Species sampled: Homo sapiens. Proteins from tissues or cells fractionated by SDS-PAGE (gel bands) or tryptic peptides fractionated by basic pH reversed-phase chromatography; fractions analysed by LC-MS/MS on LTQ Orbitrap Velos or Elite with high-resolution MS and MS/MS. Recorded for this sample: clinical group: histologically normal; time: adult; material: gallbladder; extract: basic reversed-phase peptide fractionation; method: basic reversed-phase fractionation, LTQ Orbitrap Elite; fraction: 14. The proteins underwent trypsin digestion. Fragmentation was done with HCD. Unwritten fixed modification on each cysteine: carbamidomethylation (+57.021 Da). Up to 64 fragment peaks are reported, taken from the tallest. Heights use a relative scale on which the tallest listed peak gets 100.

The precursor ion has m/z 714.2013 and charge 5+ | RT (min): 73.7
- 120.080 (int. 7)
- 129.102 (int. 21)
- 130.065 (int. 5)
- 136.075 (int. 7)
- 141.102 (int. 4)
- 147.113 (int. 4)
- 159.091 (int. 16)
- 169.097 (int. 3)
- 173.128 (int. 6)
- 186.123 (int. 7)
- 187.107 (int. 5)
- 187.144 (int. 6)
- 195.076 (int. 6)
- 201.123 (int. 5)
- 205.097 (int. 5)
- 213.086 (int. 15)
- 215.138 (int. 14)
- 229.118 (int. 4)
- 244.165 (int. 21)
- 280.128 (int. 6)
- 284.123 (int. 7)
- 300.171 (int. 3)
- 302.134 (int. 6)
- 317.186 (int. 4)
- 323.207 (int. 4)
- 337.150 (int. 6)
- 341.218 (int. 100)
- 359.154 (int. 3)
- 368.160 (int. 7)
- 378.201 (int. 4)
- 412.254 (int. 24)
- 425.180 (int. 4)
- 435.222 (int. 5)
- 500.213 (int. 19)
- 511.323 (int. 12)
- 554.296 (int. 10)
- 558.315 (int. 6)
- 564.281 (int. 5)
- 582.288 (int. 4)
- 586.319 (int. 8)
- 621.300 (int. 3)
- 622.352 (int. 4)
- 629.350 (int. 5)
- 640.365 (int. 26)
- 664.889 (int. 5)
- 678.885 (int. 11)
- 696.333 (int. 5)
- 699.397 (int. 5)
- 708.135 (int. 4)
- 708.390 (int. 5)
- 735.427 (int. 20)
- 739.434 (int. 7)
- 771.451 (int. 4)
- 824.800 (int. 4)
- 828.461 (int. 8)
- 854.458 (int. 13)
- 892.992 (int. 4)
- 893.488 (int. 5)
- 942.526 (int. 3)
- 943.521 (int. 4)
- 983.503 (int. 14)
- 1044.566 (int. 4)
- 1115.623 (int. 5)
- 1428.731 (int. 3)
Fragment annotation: 120.080 imm(F), 129.102 y1-H2O, 141.102 AP-CO internal, 147.113 y1, 159.091 imm(W), 169.097 AP internal, 173.128 SI-CO internal, 186.123 GK internal, 201.123 SI internal, 213.086 b2-H2O, 229.118 EV internal, 244.165 y2, 284.123 b3-H2O, 300.171 LW internal, 302.134 b3, 323.207 y3-H2O, 341.218 y3, 359.154 b4, 412.254 y4, 511.323 y5, 558.315 b10++, 586.319 b6, 622.352 y6-H2O, 629.350 b12++, 640.365 y6, 678.885 b13++, 699.397 b7, 735.427 b14++, 739.434 y7, 828.461 b15++, 854.458 y8, 892.992 b16++, 893.488 b16++ 13C, 942.526 b17++, 943.521 b25+++, 983.503 y9, 1115.623 b10
ID: [Acetyl]-STAGKVIKCKAAVLWEVKKPFSIEDVEVAPPK
Estimated probability: 0.99
PTMs: acetylation on the N-terminus
Chemical formula: C164H268N40O46S
Calculated mass: 3565.9582 Da
Precursor mass error: +3.3 ppm
Share of listed intensity explained: 73%
Source protein: All-trans-retinol dehydrogenase [NAD(+)] ADH1B (ADH1B, P00325)
Residues whose order the peaks leave open: S1-A3, K5-V6, K8-K10, K18-I23